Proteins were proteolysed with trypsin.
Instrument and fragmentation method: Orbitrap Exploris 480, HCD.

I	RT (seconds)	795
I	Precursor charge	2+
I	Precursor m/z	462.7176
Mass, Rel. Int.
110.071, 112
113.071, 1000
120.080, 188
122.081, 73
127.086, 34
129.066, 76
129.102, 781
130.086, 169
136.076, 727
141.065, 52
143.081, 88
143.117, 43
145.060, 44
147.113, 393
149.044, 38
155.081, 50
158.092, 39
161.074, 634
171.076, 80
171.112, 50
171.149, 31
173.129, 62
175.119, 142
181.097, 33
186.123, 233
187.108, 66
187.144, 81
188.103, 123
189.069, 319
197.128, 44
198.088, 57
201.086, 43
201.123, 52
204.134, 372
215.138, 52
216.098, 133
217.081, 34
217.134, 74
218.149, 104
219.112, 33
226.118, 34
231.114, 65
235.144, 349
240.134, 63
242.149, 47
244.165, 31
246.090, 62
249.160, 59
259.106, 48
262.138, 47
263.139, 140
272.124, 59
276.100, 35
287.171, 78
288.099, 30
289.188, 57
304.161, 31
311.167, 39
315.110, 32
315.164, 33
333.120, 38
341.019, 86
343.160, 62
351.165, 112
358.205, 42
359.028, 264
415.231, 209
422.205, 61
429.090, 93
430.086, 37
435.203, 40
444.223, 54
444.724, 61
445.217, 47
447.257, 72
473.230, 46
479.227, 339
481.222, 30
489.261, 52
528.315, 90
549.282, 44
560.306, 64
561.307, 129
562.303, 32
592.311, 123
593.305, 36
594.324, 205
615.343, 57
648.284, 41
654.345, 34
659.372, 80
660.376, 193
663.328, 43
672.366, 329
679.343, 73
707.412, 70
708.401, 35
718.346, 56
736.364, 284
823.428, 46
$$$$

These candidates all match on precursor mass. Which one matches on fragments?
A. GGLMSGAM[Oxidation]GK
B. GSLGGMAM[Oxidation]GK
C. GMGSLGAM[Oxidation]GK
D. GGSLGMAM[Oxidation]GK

Best fit: C
Matching b and y ions: 5 for A, 6 for B, 11 for C and 5 for D.

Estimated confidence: very strong
Marked peaks: 129.102 y1-H2O | 130.086 y1-NH3 | 147.113 y1 | 161.074 a2 | 186.123 y2-H2O | 187.108 y2-NH3 | 189.069 b2 | 204.134 y2 | 242.149 internal-LGA | 246.090 b3 | 276.100 internal-MGS | 287.171 y3-CH4SO | 315.110 b4-H2O | 315.164 internal-GSLG | 333.120 b4 | 351.165 y3 | 358.205 y4-CH4SO | 415.231 y5-CH4SO | 422.205 y4 | 479.227 y5 | 528.315 y6-CH4SO | 592.311 y6 | 615.343 y7-CH4SO | 672.366 y8-CH4SO | 679.343 y7 | 736.364 y8